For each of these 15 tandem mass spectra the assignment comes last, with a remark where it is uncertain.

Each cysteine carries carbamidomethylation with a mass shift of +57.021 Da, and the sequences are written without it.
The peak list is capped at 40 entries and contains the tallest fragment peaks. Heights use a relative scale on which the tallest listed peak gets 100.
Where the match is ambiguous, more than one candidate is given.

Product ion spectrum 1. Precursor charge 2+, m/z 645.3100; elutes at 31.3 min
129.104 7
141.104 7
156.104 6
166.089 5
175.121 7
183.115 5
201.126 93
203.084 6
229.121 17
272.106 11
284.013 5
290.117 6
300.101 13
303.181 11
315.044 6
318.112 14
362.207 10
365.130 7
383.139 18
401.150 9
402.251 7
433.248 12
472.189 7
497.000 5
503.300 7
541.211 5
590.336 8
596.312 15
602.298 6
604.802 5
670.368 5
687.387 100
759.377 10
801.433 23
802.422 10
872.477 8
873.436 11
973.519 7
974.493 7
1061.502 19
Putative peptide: (carb)-WSTANPSTVAGR
Estimated confidence: 0.99
Alternatives: -
Mods: carbamylation on the N-terminus; Elemental formula: C54H84N18O19; Calculated mass: 1288.6160 Da
Annotation: {"687.387": "y7", "801.433": "y8", "303.181": "y3", "590.336": "y6", "872.477": "y9", "175.121": "y1", "402.251": "y4", "973.519": "y10", "503.300": "y5"}

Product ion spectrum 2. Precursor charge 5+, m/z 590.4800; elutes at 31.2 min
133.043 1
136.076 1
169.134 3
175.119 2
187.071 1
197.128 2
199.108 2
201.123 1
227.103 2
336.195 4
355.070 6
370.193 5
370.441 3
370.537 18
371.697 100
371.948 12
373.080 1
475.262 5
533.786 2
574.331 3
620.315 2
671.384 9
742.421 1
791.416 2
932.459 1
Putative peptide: VPEGEEACGEAHTPPAVHSNHAPVTQAR
Estimated confidence: 0.90
Alternatives: -
Mods: only the fixed ones; Elemental formula: C123H190N40O43S; Calculated mass: 2947.3631 Da
Annotation: {"671.384": "y6", "475.262": "y4", "336.195": "y6++", "169.134": "a2", "574.331": "y5", "791.416": "y15++", "175.119": "y1", "197.128": "b2", "742.421": "y7", "133.043": "immonium C(cam)"}

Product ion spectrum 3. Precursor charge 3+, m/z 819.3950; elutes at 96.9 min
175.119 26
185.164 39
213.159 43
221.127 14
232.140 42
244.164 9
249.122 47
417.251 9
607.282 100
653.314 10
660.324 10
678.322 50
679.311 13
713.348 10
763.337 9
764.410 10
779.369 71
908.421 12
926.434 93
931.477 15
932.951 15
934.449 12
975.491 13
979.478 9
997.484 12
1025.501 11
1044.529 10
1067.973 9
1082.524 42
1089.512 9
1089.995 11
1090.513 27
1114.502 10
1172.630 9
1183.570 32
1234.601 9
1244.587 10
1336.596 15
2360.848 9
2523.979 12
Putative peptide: VLVNDGDVYNPSTGVFTAPYDGR
Estimated confidence: 0.99
Alternatives: -
Mods: none; Elemental formula: C109H162N28O37; Calculated mass: 2455.1656 Da
Annotation: {"607.282": "y5", "926.434": "y8", "779.369": "y7", "678.322": "y6", "249.122": "internal-FT", "213.159": "b2", "1082.524": "y10", "232.140": "y2", "185.164": "a2", "1183.570": "y11", "175.119": "y1", "221.127": "internal-FT-CO", "908.421": "y8-H2O", "1025.501": "y9", "713.348": "b7", "1089.512": "b10"}

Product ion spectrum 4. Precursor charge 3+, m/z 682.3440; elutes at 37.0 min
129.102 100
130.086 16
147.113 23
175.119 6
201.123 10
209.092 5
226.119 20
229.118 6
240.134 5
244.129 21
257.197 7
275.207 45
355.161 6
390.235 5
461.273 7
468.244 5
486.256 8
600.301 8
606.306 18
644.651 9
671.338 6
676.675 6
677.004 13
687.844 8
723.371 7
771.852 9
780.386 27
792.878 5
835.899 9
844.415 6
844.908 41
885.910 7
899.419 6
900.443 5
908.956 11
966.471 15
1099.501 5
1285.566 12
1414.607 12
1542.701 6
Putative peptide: LDKENALDRAEQ(deam)AEADKK
Estimated confidence: 0.50
Alternatives: LDKENAIDRAEQ(deam)AEADKK - 0.50
Annotation, assuming the first: {"129.102": "y1-H2O", "275.207": "y2", "844.908": "y15++", "780.386": "y14++", "147.113": "y1", "244.129": "internal-DK", "606.306": "y16+++", "130.086": "y1-NH3", "966.471": "y17++", "908.956": "y16++", "201.123": "a2", "835.899": "y15-H2O++", "644.651": "y17+++", "600.301": "b5", "486.256": "b4", "687.844": "y12++", "723.371": "y13++", "257.197": "y2-H2O", "461.273": "y4", "885.910": "b16++", "671.338": "b6", "229.118": "b2", "900.443": "y16-NH3++", "468.244": "b4-H2O", "792.878": "b14++", "390.235": "y3"}

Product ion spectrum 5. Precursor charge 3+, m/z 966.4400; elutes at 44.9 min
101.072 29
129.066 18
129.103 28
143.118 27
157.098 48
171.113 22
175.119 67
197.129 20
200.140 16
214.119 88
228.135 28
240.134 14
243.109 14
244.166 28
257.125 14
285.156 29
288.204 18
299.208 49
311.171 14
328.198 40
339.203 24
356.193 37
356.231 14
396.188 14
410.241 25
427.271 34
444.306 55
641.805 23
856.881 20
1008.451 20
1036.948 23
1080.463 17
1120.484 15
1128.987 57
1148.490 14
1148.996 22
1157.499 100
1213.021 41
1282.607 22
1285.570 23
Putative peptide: VGGLGAQGPSGSSEWEDEQSEYSDIRR selected as M+1
Estimated confidence: 0.90
Alternatives: -
Mods: none; Elemental formula: C120H182N36O48; Calculated mass: 2895.2907 Da
Annotation: {"1157.499": "y20++", "214.119": "b3", "175.119": "y1", "1128.987": "y19++", "444.306": "y3", "157.098": "b2", "1213.021": "y21-NH3++", "285.156": "internal-GGLG", "101.072": "immonium Q", "129.103": "a2", "228.135": "internal-GGL", "143.118": "internal-GL-CO", "1285.570": "y23++", "641.805": "y10++", "1036.948": "y17++", "1148.996": "y20-NH3++", "1282.607": "y10", "171.113": "internal-GL", "856.881": "y13++", "129.066": "internal-GA", "1080.463": "y18++", "1120.484": "y19-NH3++", "1148.490": "y20-H2O++", "257.125": "internal-GAQ"}

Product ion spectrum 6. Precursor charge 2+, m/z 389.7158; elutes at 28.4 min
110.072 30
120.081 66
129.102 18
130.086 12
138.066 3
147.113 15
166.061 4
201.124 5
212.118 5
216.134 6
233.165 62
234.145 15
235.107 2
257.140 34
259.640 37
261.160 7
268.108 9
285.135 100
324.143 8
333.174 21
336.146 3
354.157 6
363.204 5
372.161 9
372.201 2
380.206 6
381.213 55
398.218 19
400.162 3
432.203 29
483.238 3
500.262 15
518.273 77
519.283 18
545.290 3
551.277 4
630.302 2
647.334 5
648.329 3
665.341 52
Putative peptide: LFHFSK
Estimated confidence: 0.99
Alternatives: -
Mods: none; Elemental formula: C39H55N9O8; Calculated mass: 777.4174 Da
Annotation: {"285.135": "internal-FH", "518.273": "y4", "120.081": "immonium F", "233.165": "a2", "381.213": "y3", "665.341": "y5", "259.640": "y4++", "257.140": "internal-FH-CO", "110.072": "immonium H", "432.203": "internal-FHF", "333.174": "y5++", "398.218": "b3", "129.102": "y1-H2O", "234.145": "y2", "147.113": "y1", "500.262": "y4-H2O", "130.086": "y1-NH3", "261.160": "b2", "380.206": "b3-H2O", "216.134": "y2-H2O", "647.334": "y5-H2O", "363.204": "y3-H2O", "545.290": "b4", "235.107": "internal-FS"}

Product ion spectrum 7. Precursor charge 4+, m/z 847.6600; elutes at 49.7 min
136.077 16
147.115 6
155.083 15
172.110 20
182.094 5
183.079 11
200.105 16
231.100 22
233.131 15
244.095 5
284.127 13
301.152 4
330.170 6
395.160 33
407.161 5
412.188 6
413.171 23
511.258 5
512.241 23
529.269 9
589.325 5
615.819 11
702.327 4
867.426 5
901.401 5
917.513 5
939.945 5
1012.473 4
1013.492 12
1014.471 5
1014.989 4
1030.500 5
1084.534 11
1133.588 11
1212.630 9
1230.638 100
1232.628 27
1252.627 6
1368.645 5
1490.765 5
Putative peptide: QATEVLNEYFYSHLSN(deam)PYPSEEAKEELAK
Estimated confidence: 0.65
Alternatives: QATEVLNEYFYSHLSNPYPSEEAKEELAK selected as M+1 - 0.20; QATEVLN(deam)EYFYSHLSNPYPSEEAKEELAK - 0.05
Annotation, assuming the first: {"1230.638": "y11", "413.171": "b4-NH3", "512.241": "b5-NH3", "231.100": "internal-TE", "172.110": "a2", "136.077": "immonium Y", "200.105": "b2", "284.127": "b3-NH3", "615.819": "y11++", "1133.588": "y10", "183.079": "b2-NH3", "529.269": "b5", "1212.630": "y11-H2O", "330.170": "internal-TEV", "412.188": "b4-H2O", "147.115": "y1", "867.426": "b8-H2O", "407.161": "internal-NEY", "182.094": "b2-H2O", "244.095": "internal-NE", "511.258": "b5-H2O", "1030.500": "b9-H2O", "589.325": "y5", "1490.765": "y13", "917.513": "y8", "301.152": "b3"}

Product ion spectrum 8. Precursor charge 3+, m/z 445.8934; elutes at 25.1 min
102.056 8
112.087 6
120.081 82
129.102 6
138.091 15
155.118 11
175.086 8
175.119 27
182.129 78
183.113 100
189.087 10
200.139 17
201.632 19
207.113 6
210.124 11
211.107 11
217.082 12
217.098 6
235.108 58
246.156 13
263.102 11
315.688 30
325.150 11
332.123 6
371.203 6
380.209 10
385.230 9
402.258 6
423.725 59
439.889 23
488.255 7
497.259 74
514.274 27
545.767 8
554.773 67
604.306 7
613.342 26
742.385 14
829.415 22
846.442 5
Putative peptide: QVDFSEVERAR
Estimated confidence: 0.99
Alternatives: -
Mods: none; Elemental formula: C56H90N18O20; Calculated mass: 1334.6579 Da
Annotation: {"120.081": "immonium F", "497.259": "y8++", "554.773": "y9++", "423.725": "y7++", "235.108": "internal-FS", "315.688": "y5++", "514.274": "y4-NH3", "175.119": "y1", "613.342": "y5-NH3", "439.889": "prec-H2O+++", "829.415": "y7-NH3", "201.632": "y3++", "200.139": "a2", "742.385": "y6-NH3", "246.156": "y2", "217.082": "internal-SE", "263.102": "internal-DF", "325.150": "b3-H2O", "210.124": "b2-H2O", "211.107": "b2-NH3", "189.087": "internal-SE-CO", "380.209": "y6++", "385.230": "y3-NH3", "102.056": "immonium E", "545.767": "b9++", "488.255": "y8-H2O++", "604.306": "y10++", "112.087": "immonium R-NH3", "402.258": "y3", "217.098": "internal-FS-H2O", "207.113": "internal-FS-CO", "371.203": "y6-H2O++", "846.442": "y7"}

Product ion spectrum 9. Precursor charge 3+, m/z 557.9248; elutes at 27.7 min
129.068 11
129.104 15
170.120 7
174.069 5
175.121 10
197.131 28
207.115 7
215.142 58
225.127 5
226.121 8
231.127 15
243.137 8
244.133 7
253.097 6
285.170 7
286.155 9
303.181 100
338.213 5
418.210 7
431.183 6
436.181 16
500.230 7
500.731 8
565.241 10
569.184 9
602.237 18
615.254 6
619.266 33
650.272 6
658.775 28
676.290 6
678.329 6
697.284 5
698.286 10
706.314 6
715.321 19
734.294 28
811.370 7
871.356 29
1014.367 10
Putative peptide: EILSDDKHDWEQ(deam)R
Estimated confidence: 0.99
Alternatives: -
Mods: deamidation on Q12; Elemental formula: C71H106N20O27; Calculated mass: 1670.7536 Da
Annotation: {"215.142": "a2", "619.266": "y4", "871.356": "y6", "658.775": "y10++", "734.294": "y5", "715.321": "y11++", "436.181": "y6++", "175.121": "y1", "243.137": "b2", "500.731": "y7++ isotope", "500.230": "y7++", "676.290": "b11-NH3++", "615.254": "y9++", "650.272": "y10-NH3++", "706.314": "y11-H2O++", "338.213": "b3-H2O", "225.127": "b2-H2O"}

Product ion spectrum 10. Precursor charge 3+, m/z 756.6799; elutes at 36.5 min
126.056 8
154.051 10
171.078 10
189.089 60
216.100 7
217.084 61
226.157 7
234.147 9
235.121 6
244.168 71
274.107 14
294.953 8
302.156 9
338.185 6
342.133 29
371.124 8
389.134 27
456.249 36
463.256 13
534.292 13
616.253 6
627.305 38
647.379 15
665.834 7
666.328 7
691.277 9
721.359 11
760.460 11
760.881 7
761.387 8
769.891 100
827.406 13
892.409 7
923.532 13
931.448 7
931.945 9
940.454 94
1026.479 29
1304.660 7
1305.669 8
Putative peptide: SQ(deam)GDPEDPHDEHYLLATQSK
Estimated confidence: 0.99
Alternatives: -
Mods: deamidation on Q2; Elemental formula: C96H142N26O38; Calculated mass: 2266.9978 Da
Annotation: {"769.891": "y13++", "940.454": "y16++", "217.084": "b2", "189.089": "a2", "342.133": "internal-DPE", "1026.479": "y18++", "389.134": "b4", "647.379": "y6", "274.107": "b3", "463.256": "y4", "534.292": "y5", "827.406": "y14++", "923.532": "y8", "721.359": "y12++", "760.460": "y7", "931.945": "y16-NH3++", "234.147": "y2", "691.277": "internal-PEDPHD", "371.124": "b4-H2O", "761.387": "y13-H2O++ isotope", "1305.669": "y11 isotope", "216.100": "internal-QS", "760.881": "y13-H2O++", "1304.660": "y11", "931.448": "y16-H2O++", "235.121": "internal-PH", "616.253": "internal-PHDEH"}

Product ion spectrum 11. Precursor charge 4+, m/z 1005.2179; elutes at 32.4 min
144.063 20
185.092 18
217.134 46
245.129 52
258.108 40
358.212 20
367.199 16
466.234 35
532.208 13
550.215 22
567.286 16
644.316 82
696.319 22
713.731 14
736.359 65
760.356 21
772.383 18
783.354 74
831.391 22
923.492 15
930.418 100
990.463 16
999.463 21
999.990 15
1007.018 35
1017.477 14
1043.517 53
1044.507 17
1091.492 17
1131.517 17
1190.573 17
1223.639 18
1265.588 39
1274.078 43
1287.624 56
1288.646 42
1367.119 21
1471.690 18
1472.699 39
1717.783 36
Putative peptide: GEAYEPLAWNPEESTGGPHSAPPTAPSPFLFSETTAM(ox)K
Estimated confidence: 0.90
Alternatives: -
Mods: oxidation on M37; Elemental formula: C180H261N43O60S; Calculated mass: 4016.8415 Da
Annotation: {"930.418": "y8", "644.316": "y11++", "783.354": "y7", "736.359": "y13++", "1287.624": "y11", "1043.517": "y9", "245.129": "internal-PF", "217.134": "internal-PF-CO", "1274.078": "b25++", "258.108": "b3", "1717.783": "b33-NH3++", "466.234": "y4", "831.391": "b8", "550.215": "b5", "696.319": "y6", "760.356": "b7", "999.463": "b9-H2O", "358.212": "internal-PFL", "1471.690": "y13", "185.092": "internal-PS", "1131.517": "b10", "1190.573": "y10", "567.286": "y5", "367.199": "internal-APPT", "1017.477": "b9", "532.208": "b5-H2O"}

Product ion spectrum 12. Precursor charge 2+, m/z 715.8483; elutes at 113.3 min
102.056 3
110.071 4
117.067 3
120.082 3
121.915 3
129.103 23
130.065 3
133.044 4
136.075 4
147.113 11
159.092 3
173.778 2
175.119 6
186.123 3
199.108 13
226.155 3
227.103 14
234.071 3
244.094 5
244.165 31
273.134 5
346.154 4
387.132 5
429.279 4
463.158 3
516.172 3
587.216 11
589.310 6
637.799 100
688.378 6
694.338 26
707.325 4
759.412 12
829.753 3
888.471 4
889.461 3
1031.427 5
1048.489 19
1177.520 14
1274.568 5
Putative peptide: (carb)-LPECEAVCGKPK
Estimated confidence: 0.99
Alternatives: -
Mods: carbamylation on the N-terminus; Elemental formula: C59H99N17O20S2; Calculated mass: 1429.6694 Da
Annotation: {"637.799": "y11++", "244.165": "y2", "129.103": "a1", "1048.489": "y9", "1177.520": "y10", "227.103": "internal-PE", "199.108": "internal-PE-CO", "759.412": "y7", "147.113": "y1", "688.378": "y6", "589.310": "y5", "387.132": "internal-PEC", "1274.568": "y11", "346.154": "internal-CGK", "429.279": "y4", "888.471": "y8", "707.325": "prec-NH3++", "133.044": "immonium C(cam)", "516.172": "internal-PECE", "186.123": "internal-GK", "226.155": "a2", "102.056": "immonium E"}

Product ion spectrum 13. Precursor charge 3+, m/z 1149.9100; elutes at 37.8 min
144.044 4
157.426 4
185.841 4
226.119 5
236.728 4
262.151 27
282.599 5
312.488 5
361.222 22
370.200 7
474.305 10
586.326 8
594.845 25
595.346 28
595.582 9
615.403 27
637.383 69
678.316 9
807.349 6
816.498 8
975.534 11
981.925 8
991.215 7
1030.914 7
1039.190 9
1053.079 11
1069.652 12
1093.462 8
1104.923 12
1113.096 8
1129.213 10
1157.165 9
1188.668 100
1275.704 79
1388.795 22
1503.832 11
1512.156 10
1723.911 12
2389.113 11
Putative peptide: SGSISYTELQQALSQMGYN(deam)LSPQFTQLLVSR
Estimated confidence: 0.85
Alternatives: another sequence or form - 0.15
Mods: deamidation on N19; Elemental formula: C151H239N39O51S; Calculated mass: 3446.7028 Da
Annotation: {"1188.668": "y10", "1275.704": "y11", "595.346": "y10++ isotope", "262.151": "y2", "594.845": "y10++", "1388.795": "y12", "361.222": "y3", "1723.911": "y15", "1503.832": "y13", "474.305": "y4", "678.316": "b7-H2O", "816.498": "y7", "586.326": "y10-NH3++", "807.349": "b8-H2O", "226.119": "internal-PQ"}

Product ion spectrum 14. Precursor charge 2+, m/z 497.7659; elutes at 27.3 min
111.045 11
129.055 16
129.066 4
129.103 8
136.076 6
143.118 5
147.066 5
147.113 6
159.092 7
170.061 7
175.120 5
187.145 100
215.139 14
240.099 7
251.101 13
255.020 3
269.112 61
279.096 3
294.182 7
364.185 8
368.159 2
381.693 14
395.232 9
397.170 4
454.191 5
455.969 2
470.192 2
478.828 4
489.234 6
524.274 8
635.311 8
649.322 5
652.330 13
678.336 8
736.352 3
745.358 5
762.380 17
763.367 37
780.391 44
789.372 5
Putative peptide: TLQQQ(deam)TFK
Estimated confidence: 0.98
Alternatives: -
Mods: deamidation on Q5; Elemental formula: C44H71N11O15; Calculated mass: 993.5131 Da
Annotation: {"187.145": "a2", "780.391": "y6", "763.367": "y6-NH3", "762.380": "y6-H2O", "215.139": "b2", "381.693": "y6-H2O++", "652.330": "y5", "395.232": "y3", "129.103": "y1-H2O", "524.274": "y4", "635.311": "y5-NH3", "294.182": "y2", "147.113": "y1"}

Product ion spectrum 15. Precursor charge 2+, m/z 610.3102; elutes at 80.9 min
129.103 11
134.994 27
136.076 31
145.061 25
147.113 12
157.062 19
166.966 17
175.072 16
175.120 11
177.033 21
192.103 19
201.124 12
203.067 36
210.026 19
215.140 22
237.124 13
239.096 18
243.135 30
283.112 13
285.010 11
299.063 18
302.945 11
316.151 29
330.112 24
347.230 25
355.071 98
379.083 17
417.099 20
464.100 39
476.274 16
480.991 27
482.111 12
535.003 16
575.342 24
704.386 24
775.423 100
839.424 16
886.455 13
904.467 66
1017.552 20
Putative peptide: SDLEAQ(deam)VESLK
Estimated confidence: 0.99
Alternatives: -
Mods: deamidation on Q6; Elemental formula: C51H86N12O22; Calculated mass: 1218.5980 Da
Annotation: {"775.423": "y7", "904.467": "y8", "203.067": "b2", "316.151": "b3", "347.230": "y3", "704.386": "y6", "575.342": "y5", "1017.552": "y9", "476.274": "y4", "175.072": "a2", "886.455": "y8-H2O", "147.113": "y1", "129.103": "y1-H2O"}

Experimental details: Source organism: Homo sapiens. For digestion, trypsin was used. Precursors were fragmented using HCD.